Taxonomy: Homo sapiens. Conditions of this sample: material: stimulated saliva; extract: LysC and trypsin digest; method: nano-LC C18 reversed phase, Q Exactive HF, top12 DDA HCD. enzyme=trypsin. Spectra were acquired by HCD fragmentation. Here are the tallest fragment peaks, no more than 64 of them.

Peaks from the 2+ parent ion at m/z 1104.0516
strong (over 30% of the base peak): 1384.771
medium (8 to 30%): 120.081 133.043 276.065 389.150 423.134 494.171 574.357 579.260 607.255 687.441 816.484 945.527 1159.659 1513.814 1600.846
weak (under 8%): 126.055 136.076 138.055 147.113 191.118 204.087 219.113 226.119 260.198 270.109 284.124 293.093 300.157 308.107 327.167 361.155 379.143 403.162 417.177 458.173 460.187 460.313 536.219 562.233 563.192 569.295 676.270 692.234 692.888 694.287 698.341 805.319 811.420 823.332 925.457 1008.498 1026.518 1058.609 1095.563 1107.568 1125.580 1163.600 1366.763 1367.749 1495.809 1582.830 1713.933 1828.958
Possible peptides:
1. AFC[+57.0215]DLSQ[+0.9840]PQTLEELNTVLK	0.99
Modifications: carbamidomethylation on C3 and deamidation on Q7 | Chemical formula: C96H155N23O34S | Mass error: +2.7 ppm | Explained intensity: 81% | Bonds covered: 15 of 18 | Protein match: Lactoperoxidase (LPO, P22079)
Annotated peaks:
- 1384.771: y12+
- 276.065: internal C[+57.0215]D
- 1600.846: y14+
- 494.171: b4+
- 423.134: internal FC[+57.0215]D
- 389.150: internal C[+57.0215]DL
- 1513.814: y13+
- 133.043: immonium C(cam)
- 945.527: y8+
- 579.260: a5+
- 1159.659: y10+
- 120.081: immonium F
- 574.357: y5+
- 816.484: y7+
- 607.255: b5+
- 687.441: y6+
- 1058.609: y9+
- 379.143: b3+
- 1367.749: y12-NH3+
- 1366.763: y12-H2O+
- 260.198: y2+
- 219.113: b2+
- 805.319: b7-H2O+
- 191.118: a2+
- 823.332: b7+
- 694.287: b6+
- 676.270: b6-H2O+
- 226.119: internal PQ
- 698.341: internal PQTLEE
- 692.888: y12++
- 308.107: internal FC[+57.0215]
- 1495.809: y13-H2O+
- 147.113: y1+
- 1713.933: y15+
- 460.313: y4+
- 1828.958: y16+
- 327.167: internal PQT
- 536.219: internal FC[+57.0215]DL
- 569.295: internal PQTLE
- 1582.830: y14-H2O+